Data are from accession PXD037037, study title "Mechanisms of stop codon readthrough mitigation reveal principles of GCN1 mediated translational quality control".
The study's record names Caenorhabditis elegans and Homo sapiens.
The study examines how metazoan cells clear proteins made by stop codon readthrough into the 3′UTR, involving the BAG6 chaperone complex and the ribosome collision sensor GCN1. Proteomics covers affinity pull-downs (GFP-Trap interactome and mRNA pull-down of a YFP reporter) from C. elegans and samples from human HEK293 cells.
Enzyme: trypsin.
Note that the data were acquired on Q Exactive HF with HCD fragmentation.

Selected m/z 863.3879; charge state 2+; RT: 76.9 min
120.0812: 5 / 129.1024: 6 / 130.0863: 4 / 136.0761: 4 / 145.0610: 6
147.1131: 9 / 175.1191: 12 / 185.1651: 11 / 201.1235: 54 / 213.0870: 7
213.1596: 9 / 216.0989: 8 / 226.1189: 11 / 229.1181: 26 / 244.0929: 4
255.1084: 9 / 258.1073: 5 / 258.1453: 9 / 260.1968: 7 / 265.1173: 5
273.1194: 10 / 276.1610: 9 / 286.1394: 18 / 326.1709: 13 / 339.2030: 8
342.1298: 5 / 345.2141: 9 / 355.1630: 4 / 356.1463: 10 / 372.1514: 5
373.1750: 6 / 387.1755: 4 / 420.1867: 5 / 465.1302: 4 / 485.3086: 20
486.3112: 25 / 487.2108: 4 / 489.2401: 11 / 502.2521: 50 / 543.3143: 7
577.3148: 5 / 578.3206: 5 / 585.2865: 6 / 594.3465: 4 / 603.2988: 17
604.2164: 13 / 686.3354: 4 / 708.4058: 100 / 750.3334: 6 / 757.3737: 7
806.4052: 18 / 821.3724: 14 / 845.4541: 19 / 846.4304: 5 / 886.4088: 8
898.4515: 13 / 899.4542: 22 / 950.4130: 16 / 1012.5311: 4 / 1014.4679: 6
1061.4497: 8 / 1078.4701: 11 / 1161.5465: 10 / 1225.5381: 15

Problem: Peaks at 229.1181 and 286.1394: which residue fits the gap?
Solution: That is a gap of 57.0213, so it matches glycine (G) (residue mass 57.0215).

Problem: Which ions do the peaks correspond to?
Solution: 201.1235 (a2); 502.2521 (y4); 229.1181 (b2); 286.1394 (b3); 603.2988 (y5); 950.4130 (y8); 1225.5381 (y10); 821.3724 (y7); 1078.4701 (y9); 273.1194 (GSQ internal); 1161.5465 (y10-64); 356.1463 (PEE internal); 147.1131 (y1); 258.1453 (a3); 255.1084 (GSQ-18 internal); 1061.4497 (y9-17); 886.4088 (y8-64); 757.3737 (y7-64); 750.3334 (y6); 585.2865 (y5-18); 1014.4679 (y9-64); 129.1024 (y1-18); 373.1750 (b4); 420.1867 (GSQF internal); 120.0812 (immonium F); 130.0863 (y1-17); 355.1630 (b4-18); 686.3354 (y6-64)

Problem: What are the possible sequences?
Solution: DIGSQFQEAM(+15.99)TPEEK
Reliability: 0.99

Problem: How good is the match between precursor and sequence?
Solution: m/z (calc) = 863.3854; error = +2.8 ppm.

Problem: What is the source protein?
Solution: Vacuolar protein sorting-associated protein 13 (vps-13a, Q94010, Caenorhabditis elegans), residues 450 to 464.